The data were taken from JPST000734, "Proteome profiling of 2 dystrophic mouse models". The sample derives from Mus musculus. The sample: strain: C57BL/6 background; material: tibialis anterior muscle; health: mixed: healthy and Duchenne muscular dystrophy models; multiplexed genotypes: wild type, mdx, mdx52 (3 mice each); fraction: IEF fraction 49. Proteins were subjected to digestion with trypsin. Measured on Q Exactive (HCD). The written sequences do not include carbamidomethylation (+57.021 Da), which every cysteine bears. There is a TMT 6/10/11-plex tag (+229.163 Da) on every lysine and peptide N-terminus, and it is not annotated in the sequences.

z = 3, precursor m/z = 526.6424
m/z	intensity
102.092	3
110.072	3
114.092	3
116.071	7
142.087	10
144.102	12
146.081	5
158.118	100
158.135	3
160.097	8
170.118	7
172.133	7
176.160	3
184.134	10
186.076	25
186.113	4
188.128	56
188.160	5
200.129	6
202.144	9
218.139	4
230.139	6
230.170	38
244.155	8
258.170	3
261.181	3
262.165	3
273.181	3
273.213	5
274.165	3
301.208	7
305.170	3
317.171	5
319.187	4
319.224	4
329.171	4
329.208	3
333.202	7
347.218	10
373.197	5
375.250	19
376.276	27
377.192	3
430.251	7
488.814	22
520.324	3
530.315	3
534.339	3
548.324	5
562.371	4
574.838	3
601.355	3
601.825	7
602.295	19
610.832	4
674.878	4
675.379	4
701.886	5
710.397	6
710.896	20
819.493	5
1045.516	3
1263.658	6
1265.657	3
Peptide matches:
1. AEGDAKGDK | 98%
PTMs: only the fixed ones
Explained intensity: 24%
Protein match: Non-histone chromosomal protein HMG-17 (Hmgn2, P09602)
Protein's organism: Mus musculus
Peaks accounted for: 230.17 [intact tag] | 273.21 [a1] | 301.21 [b1] | 376.28 [y1] | 430.25 [b2] | 488.81 [y5++] | 530.32 [y3-H2O] | 548.32 [y3] | 574.84 [y7++] | 601.83 [b8++] | 602.30 [b4]